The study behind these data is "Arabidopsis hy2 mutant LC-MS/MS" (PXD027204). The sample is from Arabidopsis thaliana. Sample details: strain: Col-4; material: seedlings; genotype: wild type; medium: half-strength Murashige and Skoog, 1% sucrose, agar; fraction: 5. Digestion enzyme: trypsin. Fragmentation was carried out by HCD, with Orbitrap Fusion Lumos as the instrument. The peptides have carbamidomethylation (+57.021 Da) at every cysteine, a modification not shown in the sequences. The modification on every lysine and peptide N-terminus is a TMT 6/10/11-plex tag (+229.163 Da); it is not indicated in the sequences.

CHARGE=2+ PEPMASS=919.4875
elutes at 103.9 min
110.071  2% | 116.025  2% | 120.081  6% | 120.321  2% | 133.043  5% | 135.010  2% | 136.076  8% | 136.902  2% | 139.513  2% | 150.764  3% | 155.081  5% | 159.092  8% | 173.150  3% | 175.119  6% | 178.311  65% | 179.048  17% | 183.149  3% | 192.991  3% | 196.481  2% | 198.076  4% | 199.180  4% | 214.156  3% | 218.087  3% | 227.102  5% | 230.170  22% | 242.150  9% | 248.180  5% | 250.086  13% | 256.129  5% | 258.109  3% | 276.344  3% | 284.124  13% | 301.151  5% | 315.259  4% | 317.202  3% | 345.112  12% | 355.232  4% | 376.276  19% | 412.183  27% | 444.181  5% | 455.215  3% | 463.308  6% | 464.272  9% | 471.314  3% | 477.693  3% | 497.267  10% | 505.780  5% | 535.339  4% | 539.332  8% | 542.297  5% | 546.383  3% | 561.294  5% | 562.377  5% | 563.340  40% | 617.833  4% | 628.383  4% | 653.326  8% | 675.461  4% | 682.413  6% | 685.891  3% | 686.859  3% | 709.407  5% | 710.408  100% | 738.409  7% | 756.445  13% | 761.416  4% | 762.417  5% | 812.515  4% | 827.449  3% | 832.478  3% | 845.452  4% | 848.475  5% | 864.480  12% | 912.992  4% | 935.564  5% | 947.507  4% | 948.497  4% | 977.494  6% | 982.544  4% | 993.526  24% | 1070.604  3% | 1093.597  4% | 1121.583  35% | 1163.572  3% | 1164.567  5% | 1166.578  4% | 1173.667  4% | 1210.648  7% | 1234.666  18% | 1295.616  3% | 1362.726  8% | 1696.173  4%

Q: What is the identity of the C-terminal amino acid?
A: Cysteine (C).

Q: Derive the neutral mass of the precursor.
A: 1836.960 Da = 2 × (m/z − 1.00728).

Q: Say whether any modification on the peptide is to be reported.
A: Modifications to report: none.

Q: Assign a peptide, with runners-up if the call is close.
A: SFVFPGEQIQILAC
Confidence: 0.99

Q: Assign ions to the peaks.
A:
| m/z | ion |
|---|---|
| 710.408 | b4 |
| 563.340 | b3 |
| 1121.583 | b8 |
| 412.183 | internal-PGEQ |
| 993.526 | b7 |
| 230.170 | cleaved tag |
| 1234.666 | b9 |
| 179.048 | y1 |
| 250.086 | y2 |
| 284.124 | internal-PGE |
| 864.480 | b6 |
| 464.272 | b2 |
| 653.326 | internal-PGEQIQ |
| 1362.726 | b10 |
| 120.081 | imm. F |
| 682.413 | a4 |
| 133.043 | imm. C(cam) |
| 845.452 | y7 |
| 355.232 | internal-IQI |
| 535.339 | a3 |
| 317.202 | b1 |

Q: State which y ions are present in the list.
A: y1, y2 and y7.

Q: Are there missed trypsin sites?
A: Missed sites: 0.